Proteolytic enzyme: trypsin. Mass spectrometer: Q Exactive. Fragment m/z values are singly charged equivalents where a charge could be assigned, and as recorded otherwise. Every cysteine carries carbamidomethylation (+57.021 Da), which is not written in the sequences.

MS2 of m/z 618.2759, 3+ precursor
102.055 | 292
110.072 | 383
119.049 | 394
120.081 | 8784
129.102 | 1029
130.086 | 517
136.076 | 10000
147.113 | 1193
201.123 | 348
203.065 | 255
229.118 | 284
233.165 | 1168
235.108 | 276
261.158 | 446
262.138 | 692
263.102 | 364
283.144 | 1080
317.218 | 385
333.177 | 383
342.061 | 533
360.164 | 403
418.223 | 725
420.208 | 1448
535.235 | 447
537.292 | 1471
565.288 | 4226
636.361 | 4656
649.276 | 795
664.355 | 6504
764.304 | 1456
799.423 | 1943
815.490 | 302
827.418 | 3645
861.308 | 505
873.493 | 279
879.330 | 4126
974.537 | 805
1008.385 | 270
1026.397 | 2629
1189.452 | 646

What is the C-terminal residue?
Lysine, written K.

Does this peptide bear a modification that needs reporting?
The answer is no.

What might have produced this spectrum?
RGFGFVYFDDNDSADK (confident)

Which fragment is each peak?
120.081 (immonium F), 129.102 (y1-H2O+), 130.086 (y1-NH3+), 136.076 (immonium Y), 147.113 (y1+), 203.065 (internal DS), 235.108 (internal FD-CO), 262.138 (y2+), 263.102 (internal FD), 283.144 (b5++), 333.177 (y3+), 418.223 (b4+), 420.208 (y4+), 535.235 (y5+), 537.292 (a5+), 565.288 (b5+), 636.361 (a6+), 649.276 (y6+), 664.355 (b6+), 764.304 (y7+), 799.423 (a7+), 827.418 (b7+), 879.330 (y8+), 1008.385 (y9-H2O+), 1026.397 (y9+), 1189.452 (y10+)

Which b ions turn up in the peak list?
b4, b5, b6 and b7.

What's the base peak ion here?
m/z 136.076 is identified as immonium Y, representing the immonium ion of tyrosine.

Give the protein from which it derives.
Heterogeneous nuclear ribonucleoprotein A0,-like (hnrnpa0l, Q7ZU48), residues 138 to 153.

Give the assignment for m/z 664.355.
m/z 664.355 is assigned as b6+, that is, the first 6 residues (RGFGFV), charge 1+.